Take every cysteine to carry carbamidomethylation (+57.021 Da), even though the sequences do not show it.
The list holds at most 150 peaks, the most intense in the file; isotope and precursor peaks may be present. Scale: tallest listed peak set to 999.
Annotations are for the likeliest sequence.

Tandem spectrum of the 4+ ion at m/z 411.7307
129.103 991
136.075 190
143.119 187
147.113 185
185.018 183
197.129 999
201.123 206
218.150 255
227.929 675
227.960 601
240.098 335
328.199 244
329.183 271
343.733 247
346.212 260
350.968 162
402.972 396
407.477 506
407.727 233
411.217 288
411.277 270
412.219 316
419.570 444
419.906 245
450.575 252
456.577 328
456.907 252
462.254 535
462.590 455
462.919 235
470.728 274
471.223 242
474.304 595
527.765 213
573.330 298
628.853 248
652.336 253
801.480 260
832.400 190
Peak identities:
147.113 y1 +K
218.150 y2 +A
346.212 y3 +Q
474.304 y4 +K
343.733 y6^2 +LV
801.480 y7 +D
573.330 y10^2 +SEK
129.103 y1-18
201.123 y2-17
328.199 y3-18
329.183 y3-17
628.853 y11-17^2
470.728 b8-18^2
407.477 parent-17^4
407.727 parent-17^4 isotope
Best candidate: QLEQSEKDLVKQAK
Posterior probability: 99%
Molecular formula: C70H122N20O25; Calculated monoisotopic mass: 1642.8890 Da; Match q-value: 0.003

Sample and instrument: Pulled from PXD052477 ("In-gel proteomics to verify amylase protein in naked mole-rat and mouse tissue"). Organisms in this study: Mus musculus and Heterocephalus glaber. The sample: extract: in-gel tryptic digest. The proteins underwent trypsin digestion. Precursors were fragmented using HCD; instrument: Orbitrap Exploris 480.